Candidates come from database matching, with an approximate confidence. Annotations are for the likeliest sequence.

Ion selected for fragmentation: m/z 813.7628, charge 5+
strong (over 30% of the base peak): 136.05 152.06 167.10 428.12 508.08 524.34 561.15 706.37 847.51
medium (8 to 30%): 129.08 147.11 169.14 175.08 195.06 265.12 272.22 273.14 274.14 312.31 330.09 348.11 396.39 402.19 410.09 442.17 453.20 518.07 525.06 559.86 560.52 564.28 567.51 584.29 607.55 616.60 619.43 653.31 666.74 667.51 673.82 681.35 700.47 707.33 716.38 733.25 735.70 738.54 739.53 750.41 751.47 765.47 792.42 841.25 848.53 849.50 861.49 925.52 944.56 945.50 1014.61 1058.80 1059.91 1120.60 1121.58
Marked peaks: none
Proposed peptide: none found
Neutral mass: 4063.778 Da

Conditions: The sample was obtained from Mus musculus. Instrument | Orbitrap Fusion Lumos. Low-resolution MS/MS; allow 0.5 m/z on fragment masses.